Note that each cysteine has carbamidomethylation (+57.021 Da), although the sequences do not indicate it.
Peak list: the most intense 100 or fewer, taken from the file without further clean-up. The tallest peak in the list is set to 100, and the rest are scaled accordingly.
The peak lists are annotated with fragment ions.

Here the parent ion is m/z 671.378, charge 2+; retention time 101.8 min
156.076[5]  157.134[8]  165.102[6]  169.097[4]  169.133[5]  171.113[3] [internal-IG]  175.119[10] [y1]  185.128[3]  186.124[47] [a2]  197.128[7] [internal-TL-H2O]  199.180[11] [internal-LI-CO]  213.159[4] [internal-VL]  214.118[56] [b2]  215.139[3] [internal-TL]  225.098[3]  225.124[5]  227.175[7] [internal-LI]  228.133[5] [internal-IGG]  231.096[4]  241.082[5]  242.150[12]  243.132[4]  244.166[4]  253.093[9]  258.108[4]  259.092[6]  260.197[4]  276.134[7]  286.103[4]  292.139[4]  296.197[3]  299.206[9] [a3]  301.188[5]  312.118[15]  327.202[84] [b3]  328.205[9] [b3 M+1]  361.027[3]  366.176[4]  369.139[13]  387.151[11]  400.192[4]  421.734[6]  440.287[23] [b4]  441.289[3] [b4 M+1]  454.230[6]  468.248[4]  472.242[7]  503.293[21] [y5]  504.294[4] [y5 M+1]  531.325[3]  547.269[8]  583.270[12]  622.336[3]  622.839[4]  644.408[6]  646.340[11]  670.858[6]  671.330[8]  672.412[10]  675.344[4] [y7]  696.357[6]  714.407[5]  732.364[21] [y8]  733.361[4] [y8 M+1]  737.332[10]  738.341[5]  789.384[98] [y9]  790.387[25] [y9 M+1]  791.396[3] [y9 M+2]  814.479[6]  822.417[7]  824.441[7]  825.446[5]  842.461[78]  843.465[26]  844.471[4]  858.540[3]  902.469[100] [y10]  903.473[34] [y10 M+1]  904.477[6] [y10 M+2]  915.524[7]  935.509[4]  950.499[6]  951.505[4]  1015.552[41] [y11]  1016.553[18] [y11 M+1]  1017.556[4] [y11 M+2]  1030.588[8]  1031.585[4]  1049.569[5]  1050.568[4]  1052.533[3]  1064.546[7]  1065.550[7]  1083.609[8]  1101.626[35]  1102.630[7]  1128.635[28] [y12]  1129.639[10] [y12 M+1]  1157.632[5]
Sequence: NVLIIGGGDGGTLR
Probability: 99%
Modified residues: none; Elemental formula: C57H100N18O19; Monoisotopic mass: 1340.7412 Da; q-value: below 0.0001; Observed mass: 1340.741 Da; Order not fixed by the main ion series: N1-V2, G8-D9, G10-L13

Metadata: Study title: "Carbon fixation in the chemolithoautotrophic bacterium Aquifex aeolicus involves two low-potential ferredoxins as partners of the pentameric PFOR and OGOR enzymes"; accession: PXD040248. The material is from Aquifex aeolicus. Conditions of this sample: strain: VF5; material: cells; medium: SME mineral medium with thiosulfate under H2/CO2; time: late exponential phase; extract: total protein extract (5% SDS), S-Trap digestion. The sample was digested using trypsin. Tandem mass spectra were obtained on Q Exactive by means of HCD fragmentation.